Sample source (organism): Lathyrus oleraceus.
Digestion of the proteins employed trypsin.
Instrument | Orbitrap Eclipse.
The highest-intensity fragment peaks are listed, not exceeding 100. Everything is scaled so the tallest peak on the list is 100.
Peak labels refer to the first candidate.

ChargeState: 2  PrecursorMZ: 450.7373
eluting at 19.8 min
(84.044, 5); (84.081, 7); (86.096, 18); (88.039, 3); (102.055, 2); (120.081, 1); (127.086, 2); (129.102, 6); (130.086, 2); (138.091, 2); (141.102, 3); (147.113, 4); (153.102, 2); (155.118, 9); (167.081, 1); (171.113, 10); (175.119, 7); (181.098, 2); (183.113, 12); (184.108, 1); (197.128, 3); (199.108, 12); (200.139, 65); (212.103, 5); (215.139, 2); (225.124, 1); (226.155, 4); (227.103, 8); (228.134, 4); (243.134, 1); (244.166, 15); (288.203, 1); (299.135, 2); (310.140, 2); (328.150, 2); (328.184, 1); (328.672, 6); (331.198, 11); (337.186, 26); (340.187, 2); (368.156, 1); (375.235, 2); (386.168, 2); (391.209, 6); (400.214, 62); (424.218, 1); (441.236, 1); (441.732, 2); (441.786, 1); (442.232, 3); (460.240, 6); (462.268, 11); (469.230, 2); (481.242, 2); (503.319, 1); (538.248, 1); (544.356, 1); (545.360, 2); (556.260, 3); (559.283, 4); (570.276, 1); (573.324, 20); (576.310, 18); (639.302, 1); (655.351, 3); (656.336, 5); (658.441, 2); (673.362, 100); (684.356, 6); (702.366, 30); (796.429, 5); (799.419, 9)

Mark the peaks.
147.113 is y1; 244.166 is y2; 331.198 is y3; 460.240 is y4; 573.324 is y5; 702.366 is y6; 799.419 is y7; 400.214 is y7++; 199.108 is b2; 328.150 is b3; 441.236 is b4; 570.276 is b5; 129.102 is y1-H2O; 130.086 is y1-NH3; 226.155 is y2-H2O; 442.232 is y4-H2O; 684.356 is y6-H2O; 391.209 is y7-H2O++; 181.098 is b2-H2O; 310.140 is b3-H2O; 639.302 is b6-H2O; 171.113 is a2; 441.732 is precursor-H2O++; 340.187 is int PEL; 469.230 is int PELE; 556.260 is int PELES; 84.044 is immonium E-H2O; 84.081 is immonium K-NH3; 86.096 is immonium L/I; 102.055 is immonium E

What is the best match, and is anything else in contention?
- TPELESPK (very high, 99%)

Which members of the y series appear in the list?
y1, y2, y3, y4, y5, y6 and y7.

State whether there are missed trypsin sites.
No missed cleavages.

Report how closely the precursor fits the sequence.
m/z (calc) = 450.7373; error = 0.0 ppm.

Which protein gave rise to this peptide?
SOUL heme-binding family protein (KIW84_010657, A0A9D5BA31, Pisum sativum), residues 215 to 222.